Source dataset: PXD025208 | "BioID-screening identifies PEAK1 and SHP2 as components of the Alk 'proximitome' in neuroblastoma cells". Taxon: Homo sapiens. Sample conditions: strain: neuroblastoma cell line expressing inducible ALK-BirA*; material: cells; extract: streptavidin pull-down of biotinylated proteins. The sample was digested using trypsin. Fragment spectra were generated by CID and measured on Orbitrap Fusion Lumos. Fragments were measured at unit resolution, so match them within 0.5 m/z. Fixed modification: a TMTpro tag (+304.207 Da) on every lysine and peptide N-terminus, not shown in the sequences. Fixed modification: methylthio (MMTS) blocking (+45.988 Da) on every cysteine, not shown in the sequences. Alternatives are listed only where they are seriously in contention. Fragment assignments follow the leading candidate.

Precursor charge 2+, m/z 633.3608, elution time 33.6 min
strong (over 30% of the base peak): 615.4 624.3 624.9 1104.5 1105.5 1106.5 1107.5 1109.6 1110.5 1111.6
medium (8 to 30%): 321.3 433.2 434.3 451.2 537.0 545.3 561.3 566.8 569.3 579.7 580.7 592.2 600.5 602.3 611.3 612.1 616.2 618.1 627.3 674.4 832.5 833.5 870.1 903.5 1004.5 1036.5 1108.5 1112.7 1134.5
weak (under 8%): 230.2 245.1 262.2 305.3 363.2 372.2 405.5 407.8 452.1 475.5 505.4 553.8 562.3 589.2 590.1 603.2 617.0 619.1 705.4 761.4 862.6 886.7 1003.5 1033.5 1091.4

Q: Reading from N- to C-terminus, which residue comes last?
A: R, that is, arginine.

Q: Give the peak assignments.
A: y2-NH3 at 245.1, y2 at 262.2, y3 at 363.2, b1 at 433.2, y5 at 505.4, b2 at 561.3, b2 M+1 at 562.3, y6 at 592.2, p-H2O²⁺ at 624.3, b3 at 674.4, y7 at 705.4, b4 at 761.4, b5 at 832.5, y8 at 833.5, b6 at 903.5, b7 at 1004.5, b8 at 1091.4

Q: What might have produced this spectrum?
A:
  QQLSAATSR | very high

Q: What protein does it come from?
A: Centrosomal protein of 55 kDa (CEP55, Q53EZ4), residues 130 to 138.

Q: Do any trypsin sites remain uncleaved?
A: None.